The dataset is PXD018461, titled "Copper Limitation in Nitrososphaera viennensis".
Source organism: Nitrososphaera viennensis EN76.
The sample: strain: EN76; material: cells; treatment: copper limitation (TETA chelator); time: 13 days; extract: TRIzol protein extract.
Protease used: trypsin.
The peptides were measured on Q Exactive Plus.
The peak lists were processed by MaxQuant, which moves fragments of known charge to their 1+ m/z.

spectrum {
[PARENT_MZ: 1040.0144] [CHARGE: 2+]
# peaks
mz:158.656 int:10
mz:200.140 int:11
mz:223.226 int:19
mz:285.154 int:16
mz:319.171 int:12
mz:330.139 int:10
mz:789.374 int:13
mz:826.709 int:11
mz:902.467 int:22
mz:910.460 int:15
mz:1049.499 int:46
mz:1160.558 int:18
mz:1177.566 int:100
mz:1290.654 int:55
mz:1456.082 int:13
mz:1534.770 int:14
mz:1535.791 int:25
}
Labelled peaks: 319.171 -> y3, 1049.499 -> y9, 1177.566 -> y10, 1290.654 -> y11, 1534.770 -> y13, 200.140 -> b2, 789.374 -> b7, 902.467 -> b8, 1160.558 -> y10-NH3
Proposed peptide: AKDTEMLIQTIEQQMSGR
Reliability: good, 90%
Lower-ranked matches: -
Modifications: none | Chemical formula: C85H147N25O31S2 | Calculated mass: 2078.0136 Da | Explained intensity: 71% | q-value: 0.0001 | Protein: Putative 3-isopropylmalate dehydratase (NVIE_009730, A0A060HNQ9) | Taxon: Nitrososphaera viennensis | Precursor neutral mass: 2078.014 Da | Order taken from the database: A1-K2, D3-E5, M6-L7, T10-M15, S16-R18